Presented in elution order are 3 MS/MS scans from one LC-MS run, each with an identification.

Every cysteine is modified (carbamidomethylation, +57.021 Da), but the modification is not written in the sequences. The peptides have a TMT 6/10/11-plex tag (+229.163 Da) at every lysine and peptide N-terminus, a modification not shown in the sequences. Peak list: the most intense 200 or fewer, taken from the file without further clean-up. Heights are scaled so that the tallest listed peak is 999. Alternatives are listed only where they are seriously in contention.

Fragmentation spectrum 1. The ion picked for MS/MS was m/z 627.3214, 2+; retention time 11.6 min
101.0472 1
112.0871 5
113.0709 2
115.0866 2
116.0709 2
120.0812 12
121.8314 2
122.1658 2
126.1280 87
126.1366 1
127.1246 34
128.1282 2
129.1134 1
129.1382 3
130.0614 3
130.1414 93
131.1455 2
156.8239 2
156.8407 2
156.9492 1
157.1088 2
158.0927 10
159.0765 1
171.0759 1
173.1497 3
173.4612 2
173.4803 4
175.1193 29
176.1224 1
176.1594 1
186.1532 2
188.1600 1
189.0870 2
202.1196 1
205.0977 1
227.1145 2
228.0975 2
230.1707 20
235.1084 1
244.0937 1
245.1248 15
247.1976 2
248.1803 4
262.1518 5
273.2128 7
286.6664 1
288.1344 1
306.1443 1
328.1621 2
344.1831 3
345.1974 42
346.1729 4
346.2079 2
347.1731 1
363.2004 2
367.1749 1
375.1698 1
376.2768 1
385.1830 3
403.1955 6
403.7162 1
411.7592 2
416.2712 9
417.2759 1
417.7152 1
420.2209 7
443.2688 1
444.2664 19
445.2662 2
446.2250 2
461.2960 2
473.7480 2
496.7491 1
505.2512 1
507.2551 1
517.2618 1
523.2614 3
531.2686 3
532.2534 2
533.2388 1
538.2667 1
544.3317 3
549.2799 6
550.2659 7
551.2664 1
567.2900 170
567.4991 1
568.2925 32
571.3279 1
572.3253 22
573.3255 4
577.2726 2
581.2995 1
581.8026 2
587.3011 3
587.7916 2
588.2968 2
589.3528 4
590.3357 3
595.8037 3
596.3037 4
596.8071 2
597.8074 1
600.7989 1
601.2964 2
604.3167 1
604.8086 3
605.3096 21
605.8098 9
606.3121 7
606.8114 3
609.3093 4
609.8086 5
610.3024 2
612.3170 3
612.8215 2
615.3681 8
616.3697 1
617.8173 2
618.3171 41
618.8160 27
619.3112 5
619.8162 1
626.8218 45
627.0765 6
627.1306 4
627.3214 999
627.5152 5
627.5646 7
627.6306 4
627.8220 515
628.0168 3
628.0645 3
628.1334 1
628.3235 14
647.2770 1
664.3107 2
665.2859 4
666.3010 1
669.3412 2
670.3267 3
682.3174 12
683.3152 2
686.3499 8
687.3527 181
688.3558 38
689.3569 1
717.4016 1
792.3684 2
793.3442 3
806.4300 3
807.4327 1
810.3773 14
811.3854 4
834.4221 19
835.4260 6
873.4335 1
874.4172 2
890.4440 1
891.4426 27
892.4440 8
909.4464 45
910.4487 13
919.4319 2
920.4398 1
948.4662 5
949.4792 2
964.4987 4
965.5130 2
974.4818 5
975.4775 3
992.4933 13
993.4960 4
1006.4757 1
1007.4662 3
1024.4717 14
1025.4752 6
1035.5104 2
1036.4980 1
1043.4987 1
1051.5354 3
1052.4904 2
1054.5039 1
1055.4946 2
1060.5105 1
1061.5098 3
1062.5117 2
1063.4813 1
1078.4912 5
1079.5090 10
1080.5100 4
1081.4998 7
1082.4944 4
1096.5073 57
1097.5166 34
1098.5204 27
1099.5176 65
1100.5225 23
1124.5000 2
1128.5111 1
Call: DVQDFGTSR
ID confidence: very high
Ion assignments:
112.0871,imm R-17
120.0812,imm F
126.1280,reporter ion
126.1366,reporter ion
127.1246,reporter ion
128.1282,reporter ion
129.1134,imm R
129.1382,reporter ion
130.1414,reporter ion
131.1455,reporter ion
157.1088,y1-18
158.0927,y1-17
159.0765,int. GT
171.0759,int. TS-18
175.1193,y1
176.1224,y1 M+1
189.0870,int. TS
205.0977,int. FG
230.1707,whole tag
244.0937,int. QD
245.1248,y2-17
262.1518,y2
288.1344,int. FGT-18
306.1443,int. FGT
345.1974,b1
346.1729,y3-17
347.1731,y3-17 M+1
363.2004,y3
403.1955,y4-17
416.2712,a2
417.2759,a2 M+1
420.2209,y4
444.2664,b2
445.2662,b2 M+1
446.2250,y8-18^2
544.3317,a3
549.2799,y5-18
550.2659,y5-17
551.2664,y5-17 M+1
567.2900,y5
568.2925,y5 M+1
572.3253,b3
573.3255,b3 M+1
618.3171,precursor-18^2
618.8160,precursor-18^2 M+1
627.3214,precursor^2
664.3107,y6-18
665.2859,y6-17
669.3412,b4-18
670.3267,b4-17
682.3174,y6
683.3152,y6 M+1
687.3527,b4
688.3558,b4 M+1
689.3569,b4 M+2
792.3684,y7-18
793.3442,y7-17
806.4300,a5
807.4327,a5 M+1
810.3773,y7
811.3854,y7 M+1
834.4221,b5
835.4260,b5 M+1
873.4335,b6-18
874.4172,b6-17
891.4426,b6
892.4440,b6 M+1
909.4464,y8
910.4487,y8 M+1
964.4987,a7
974.4818,b7-18
975.4775,b7-18 M+1
992.4933,b7
993.4960,b7 M+1
1061.5098,b8-18
1062.5117,b8-18 M+1

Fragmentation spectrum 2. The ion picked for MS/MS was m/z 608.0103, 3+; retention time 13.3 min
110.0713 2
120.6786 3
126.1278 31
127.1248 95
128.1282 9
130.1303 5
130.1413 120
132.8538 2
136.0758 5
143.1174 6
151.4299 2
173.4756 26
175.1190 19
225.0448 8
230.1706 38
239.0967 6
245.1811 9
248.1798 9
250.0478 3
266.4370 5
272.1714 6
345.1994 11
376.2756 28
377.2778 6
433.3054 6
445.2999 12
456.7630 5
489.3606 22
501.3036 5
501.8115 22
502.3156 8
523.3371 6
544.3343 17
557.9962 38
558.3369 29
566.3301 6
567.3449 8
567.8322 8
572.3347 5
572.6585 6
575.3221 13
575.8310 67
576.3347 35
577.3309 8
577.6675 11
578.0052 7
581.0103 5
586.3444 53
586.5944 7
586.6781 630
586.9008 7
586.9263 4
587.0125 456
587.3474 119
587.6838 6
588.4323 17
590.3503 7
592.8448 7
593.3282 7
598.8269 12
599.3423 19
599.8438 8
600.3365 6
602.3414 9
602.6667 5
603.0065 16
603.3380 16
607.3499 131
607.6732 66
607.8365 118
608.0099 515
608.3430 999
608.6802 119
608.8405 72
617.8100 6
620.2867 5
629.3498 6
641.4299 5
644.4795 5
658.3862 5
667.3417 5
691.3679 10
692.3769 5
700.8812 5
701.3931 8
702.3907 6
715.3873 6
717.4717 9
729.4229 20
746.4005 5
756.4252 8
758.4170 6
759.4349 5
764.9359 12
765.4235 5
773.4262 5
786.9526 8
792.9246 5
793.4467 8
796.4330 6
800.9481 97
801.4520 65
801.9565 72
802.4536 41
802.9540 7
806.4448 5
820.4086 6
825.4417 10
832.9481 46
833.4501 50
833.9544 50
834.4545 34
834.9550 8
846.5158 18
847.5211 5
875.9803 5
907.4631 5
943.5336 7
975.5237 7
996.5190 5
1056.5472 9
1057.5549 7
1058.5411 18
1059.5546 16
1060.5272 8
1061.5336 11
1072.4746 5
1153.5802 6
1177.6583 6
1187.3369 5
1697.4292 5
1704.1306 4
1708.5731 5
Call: GSVAM[+15.9949]EREEVIK
ID confidence: high
Ion assignments:
126.1278,reporter ion
127.1248,reporter ion
128.1282,reporter ion
130.1303,reporter ion
130.1413,reporter ion
230.1706,whole tag
245.1811,y2^2
376.2756,y1
377.2778,y1 M+1
445.2999,a3
489.3606,y2
501.8115,y6^2
502.3156,y6^2 M+1
544.3343,b4
566.3301,y7^2
586.6781,precursor-64^3
587.0125,precursor-64^3 M+1
587.3474,precursor-64^3 M+2
587.6838,precursor-64^3 M+3
588.4323,y3
602.3414,precursor-17^3
608.0099,precursor^3
608.3430,precursor^3 M+1
608.6802,precursor^3 M+2
617.8100,b9^2
667.3417,b10^2
691.3679,b5
692.3769,b5 M+1
717.4717,y4
820.4086,b6
846.5158,y5
847.5211,y5 M+1

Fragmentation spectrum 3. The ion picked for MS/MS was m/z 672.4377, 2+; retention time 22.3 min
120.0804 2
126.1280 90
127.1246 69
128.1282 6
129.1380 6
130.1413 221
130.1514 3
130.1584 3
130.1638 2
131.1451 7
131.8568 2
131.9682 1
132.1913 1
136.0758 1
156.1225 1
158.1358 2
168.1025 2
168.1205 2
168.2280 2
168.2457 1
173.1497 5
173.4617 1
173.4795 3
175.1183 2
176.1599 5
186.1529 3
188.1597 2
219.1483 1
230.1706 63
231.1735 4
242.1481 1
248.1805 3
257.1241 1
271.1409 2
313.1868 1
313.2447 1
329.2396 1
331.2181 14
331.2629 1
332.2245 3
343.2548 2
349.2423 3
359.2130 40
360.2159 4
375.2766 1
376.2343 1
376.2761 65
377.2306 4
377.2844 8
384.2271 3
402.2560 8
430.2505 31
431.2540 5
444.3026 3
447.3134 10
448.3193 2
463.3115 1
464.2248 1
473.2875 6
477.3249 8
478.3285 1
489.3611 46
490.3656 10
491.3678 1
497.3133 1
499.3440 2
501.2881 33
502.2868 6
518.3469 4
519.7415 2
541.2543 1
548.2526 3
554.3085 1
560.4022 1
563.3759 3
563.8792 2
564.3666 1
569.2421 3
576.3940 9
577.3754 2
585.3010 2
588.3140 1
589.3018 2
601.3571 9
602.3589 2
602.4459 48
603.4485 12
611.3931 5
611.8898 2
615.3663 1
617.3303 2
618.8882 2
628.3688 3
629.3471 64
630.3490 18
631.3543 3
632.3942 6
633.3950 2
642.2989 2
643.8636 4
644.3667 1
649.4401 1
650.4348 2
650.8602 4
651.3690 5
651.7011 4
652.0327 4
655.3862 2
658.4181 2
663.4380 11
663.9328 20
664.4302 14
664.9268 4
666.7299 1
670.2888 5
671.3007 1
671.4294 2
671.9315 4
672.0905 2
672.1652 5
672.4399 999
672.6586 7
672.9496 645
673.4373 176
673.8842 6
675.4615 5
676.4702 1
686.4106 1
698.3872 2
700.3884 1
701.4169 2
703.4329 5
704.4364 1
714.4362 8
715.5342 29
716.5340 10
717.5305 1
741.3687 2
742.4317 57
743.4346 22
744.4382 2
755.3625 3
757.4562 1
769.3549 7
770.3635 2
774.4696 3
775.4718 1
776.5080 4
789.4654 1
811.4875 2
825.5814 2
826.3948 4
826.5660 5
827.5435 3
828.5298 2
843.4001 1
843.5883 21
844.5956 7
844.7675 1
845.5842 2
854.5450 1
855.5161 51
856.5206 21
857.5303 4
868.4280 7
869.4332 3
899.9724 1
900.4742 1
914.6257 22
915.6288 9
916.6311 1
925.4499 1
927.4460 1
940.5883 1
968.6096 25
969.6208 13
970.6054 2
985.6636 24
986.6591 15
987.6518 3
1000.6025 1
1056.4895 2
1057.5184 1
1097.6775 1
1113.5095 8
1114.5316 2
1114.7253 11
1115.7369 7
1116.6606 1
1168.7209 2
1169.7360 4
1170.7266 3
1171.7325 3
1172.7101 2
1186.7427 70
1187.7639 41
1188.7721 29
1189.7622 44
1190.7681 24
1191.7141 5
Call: EAAQIIIK
ID confidence: very high
Ion assignments:
126.1280,reporter ion
127.1246,reporter ion
128.1282,reporter ion
129.1380,reporter ion
130.1413,reporter ion
131.1451,reporter ion
230.1706,whole tag
231.1735,whole tag M+1
271.1409,int. AAQ
313.1868,int. AQI
331.2181,a1
332.2245,a1 M+1
359.2130,b1
360.2159,b1 M+1
376.2761,y1
384.2271,int. AAQI
402.2560,a2
430.2505,b2
431.2540,b2 M+1
489.3611,y2
490.3656,y2 M+1
491.3678,y2 M+2
501.2881,b3
502.2868,b3 M+1
602.4459,y3
603.4485,y3 M+1
629.3471,b4
630.3490,b4 M+1
631.3543,b4 M+2
663.4380,precursor-18^2
672.4399,precursor^2
714.4362,a5
715.5342,y4
716.5340,y4 M+1
742.4317,b5
743.4346,b5 M+1
744.4382,b5 M+2
826.5660,y5-17
843.5883,y5
844.5956,y5 M+1
855.5161,b6
856.5206,b6 M+1
857.5303,b6 M+2
914.6257,y6
915.6288,y6 M+1
916.6311,y6 M+2
985.6636,y7
986.6591,y7 M+1

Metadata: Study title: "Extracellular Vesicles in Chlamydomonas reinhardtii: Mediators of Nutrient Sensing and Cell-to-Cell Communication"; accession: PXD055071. Organism of origin: Chlamydomonas reinhardtii. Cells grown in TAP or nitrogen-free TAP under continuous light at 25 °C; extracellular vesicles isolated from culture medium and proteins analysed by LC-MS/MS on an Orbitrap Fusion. Proteolysis was carried out with trypsin. Instrument used: Orbitrap Fusion. Fragmentation used: HCD.